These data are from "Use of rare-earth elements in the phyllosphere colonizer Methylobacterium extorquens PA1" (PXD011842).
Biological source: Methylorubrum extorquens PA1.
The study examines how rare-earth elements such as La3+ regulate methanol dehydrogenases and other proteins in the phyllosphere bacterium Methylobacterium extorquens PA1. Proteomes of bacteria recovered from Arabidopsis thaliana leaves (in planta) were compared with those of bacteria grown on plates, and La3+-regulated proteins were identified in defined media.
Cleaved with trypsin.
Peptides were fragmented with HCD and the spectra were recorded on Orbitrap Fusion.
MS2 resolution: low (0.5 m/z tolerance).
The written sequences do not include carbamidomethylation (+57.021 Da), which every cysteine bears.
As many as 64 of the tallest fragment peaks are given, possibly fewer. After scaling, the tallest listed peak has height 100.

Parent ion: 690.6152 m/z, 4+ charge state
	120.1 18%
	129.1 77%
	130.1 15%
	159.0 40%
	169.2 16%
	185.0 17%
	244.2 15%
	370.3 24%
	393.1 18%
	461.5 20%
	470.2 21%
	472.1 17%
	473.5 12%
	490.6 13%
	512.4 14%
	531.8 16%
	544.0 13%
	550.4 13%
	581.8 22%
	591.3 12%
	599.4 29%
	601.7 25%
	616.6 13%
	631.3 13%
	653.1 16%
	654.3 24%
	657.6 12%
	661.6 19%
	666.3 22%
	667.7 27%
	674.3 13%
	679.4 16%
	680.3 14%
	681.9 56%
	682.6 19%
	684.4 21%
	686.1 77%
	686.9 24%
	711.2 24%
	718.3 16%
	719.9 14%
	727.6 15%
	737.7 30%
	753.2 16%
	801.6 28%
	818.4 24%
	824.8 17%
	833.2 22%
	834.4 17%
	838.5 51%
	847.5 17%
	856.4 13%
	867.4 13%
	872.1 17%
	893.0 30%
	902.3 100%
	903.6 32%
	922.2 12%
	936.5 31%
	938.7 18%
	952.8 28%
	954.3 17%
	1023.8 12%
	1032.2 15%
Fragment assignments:
mz,ion
244.2,y_2
666.3,y_6
936.5,y_9
711.2,y_13²⁺
818.4,y_15²⁺
902.3,y_17²⁺
952.8,y_18²⁺
599.4,b_6
129.1,y_1-H2O
893.0,y_17-H2O²⁺
903.6,b_17-H2O²⁺
838.5,b_8-H2O or y_24-H2O³⁺
856.4,b_8 or b_16²⁺
686.1,precursor-H2O⁴⁺
159.0,imm(W)
Peptide call: KTPSGQWATPATLLEELAQAGHDLPK
P(correct): 99%
Modified residues: none
Monoisotopic mass: 2758.4290 Da
Organism: Methylorubrum extorquens
Neutral mass: 2758.432 Da
Residues the ladder does not order: K1-Q6, W7-A8, P10-A11, T12-L13, L14-L17, A18-A20, G21-L24, P25-K26